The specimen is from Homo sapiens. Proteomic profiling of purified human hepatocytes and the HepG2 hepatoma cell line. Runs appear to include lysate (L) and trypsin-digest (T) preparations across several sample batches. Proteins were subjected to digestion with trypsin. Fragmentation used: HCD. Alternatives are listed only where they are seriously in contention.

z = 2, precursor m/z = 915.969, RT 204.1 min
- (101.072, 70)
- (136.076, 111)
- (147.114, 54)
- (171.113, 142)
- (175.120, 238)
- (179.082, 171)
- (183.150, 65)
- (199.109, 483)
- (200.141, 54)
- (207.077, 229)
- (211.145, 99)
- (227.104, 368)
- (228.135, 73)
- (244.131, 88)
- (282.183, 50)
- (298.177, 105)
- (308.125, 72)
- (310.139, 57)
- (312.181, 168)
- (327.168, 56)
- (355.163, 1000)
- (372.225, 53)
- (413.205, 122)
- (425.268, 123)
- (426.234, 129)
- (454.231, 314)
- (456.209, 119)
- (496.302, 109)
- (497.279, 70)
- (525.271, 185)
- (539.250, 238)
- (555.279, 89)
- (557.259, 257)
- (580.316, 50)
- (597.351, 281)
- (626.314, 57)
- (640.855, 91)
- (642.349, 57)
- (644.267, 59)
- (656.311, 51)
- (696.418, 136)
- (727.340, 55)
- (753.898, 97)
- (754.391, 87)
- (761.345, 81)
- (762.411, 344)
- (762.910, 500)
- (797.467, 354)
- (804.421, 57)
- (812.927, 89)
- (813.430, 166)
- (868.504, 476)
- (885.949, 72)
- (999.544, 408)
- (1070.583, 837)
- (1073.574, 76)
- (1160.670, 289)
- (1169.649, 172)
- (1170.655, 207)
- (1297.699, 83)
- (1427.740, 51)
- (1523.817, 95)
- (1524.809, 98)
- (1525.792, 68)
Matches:
* (carb)-YTPEQVAMATVTALHR | 99%
PTMs: carbamylation on the N-terminus
Chemical formula: C79H127N23O25S
Calculated mass: 1829.9094 Da
Cleavages seen: 14 of 15
Taxon: Homo sapiens
Order not shown by the fragments: P3-E4
Ions assigned:
101.072 → immonium Q
136.076 → immonium Y
171.113 → internal VA
175.120 → y1
179.082 → a1
199.109 → internal TP
200.141 → internal QV-CO
207.077 → b1
227.104 → internal PE
228.135 → internal QV
308.125 → b2
312.181 → y2
355.163 → internal PEQ
425.268 → y3
454.231 → internal PEQV
456.209 → internal TPEQ
496.302 → y4
525.271 → internal PEQVA
580.316 → y5-NH3
597.351 → y5
640.855 → y12-NH3^2
644.267 → b5-H2O
656.311 → internal PEQVAM
696.418 → y6
753.898 → y14-NH3^2
761.345 → b6
762.411 → y14^2
762.910 → y14^2+i
797.467 → y7
804.421 → y15-NH3^2
812.927 → y15^2
813.430 → y15^2+i
868.504 → y8
999.544 → y9
1070.583 → y10
1169.649 → y11
1170.655 → y11+i
1297.699 → y12
1523.817 → y14
1524.809 → y14+i